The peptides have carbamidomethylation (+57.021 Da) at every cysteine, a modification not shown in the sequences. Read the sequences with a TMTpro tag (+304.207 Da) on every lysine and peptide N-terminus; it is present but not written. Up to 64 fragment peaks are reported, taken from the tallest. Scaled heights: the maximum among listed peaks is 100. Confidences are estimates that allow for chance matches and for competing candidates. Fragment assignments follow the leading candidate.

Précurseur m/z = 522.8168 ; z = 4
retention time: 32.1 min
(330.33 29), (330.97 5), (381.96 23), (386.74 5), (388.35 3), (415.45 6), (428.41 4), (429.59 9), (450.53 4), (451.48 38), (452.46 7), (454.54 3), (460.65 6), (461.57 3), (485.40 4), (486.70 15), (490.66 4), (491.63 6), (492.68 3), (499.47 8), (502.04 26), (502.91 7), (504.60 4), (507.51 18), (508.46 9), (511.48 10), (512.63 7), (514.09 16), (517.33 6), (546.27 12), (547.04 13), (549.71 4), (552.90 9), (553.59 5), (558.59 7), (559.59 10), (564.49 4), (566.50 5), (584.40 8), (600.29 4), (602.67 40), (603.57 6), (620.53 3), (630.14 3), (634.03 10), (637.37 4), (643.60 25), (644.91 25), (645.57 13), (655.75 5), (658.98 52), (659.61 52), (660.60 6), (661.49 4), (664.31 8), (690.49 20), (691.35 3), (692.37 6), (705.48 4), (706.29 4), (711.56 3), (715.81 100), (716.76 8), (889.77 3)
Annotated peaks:
330.33: y3 2+
381.96: b4 2+
451.48: y1
452.46: y1 isotope
546.27: b7 2+
602.67: b8 2+
658.98: b9 2+
659.61: y3
660.60: y3 isotope
664.31: y9 2+
715.81: b10 2+
Shortlist:
#1 ERGDQTVLILHAK (near certain, 99%)
Mods: only the fixed ones
Precursor mass error: +1.6 ppm
Cleavages seen: 6 of 12
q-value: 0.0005
From protein: Recombining binding protein suppressor of hairless (RBPJ, Q06330)
Protein positions: 42-54
Taxon: Homo sapiens

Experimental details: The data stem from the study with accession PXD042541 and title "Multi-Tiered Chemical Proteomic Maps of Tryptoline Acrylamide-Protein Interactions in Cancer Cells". Material from Homo sapiens was analysed. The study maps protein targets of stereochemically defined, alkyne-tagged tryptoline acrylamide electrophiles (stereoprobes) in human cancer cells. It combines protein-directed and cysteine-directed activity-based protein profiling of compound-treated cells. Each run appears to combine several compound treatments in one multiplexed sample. Experimental condition: strain: Ramos; material: cells. Cleavage enzyme: trypsin. Fragmentation type: CID. Expect fragment mass errors of up to 0.5 m/z.